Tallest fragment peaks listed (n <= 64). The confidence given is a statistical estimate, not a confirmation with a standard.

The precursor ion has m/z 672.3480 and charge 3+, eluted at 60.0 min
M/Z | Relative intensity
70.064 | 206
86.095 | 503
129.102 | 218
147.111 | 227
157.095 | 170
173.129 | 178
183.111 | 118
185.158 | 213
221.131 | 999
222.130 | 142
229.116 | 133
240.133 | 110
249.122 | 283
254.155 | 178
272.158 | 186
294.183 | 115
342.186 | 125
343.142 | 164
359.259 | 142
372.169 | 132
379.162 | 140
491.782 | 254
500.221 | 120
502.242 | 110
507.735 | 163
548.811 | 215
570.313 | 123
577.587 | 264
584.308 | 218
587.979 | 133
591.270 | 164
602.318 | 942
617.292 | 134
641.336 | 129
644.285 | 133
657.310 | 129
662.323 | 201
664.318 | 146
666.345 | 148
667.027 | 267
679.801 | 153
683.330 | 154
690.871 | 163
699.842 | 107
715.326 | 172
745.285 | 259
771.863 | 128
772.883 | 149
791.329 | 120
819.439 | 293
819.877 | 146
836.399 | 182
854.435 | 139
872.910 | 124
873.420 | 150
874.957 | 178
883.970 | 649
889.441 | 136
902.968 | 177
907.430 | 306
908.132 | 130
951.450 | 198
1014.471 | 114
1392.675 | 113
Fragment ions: y1 +K 147.111, y3 +IV 359.259, y10++ 548.811, y11++ +A 584.308, y12++ +N 641.336, y13++ +V 690.871, y16++ +GTV 819.439, y17++ +E 883.970, b2 +TF 249.122, y1-H2O 129.102, y17-H2O++ 874.957, b6-H2O 617.292, b16-H2O++ 819.877, a2 221.131, prec-H2O+++ 666.345, L/I immonium 86.095
Peptide: TFEGTVVNADVHSDIAIVK (prob. 0.90)
Molecular formula: C89H143N23O30
Calculated monoisotopic mass: 2014.0371 Da
Precursor error: -7.4 ppm
Matched intensity: 35%
Bond coverage: 8 of 18
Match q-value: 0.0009
Measured neutral mass: 2014.022 Da
Residues the ladder does not order: T1-F2, G4-V6, D10-A16, I17-V18

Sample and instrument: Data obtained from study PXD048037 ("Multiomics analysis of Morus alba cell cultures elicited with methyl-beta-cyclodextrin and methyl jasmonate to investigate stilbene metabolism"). The sample under study is from Morus alba. Digestion of the proteins employed trypsin. Data were collected with CID fragmentation on 6550 iFunnel Q-TOF LC/MS.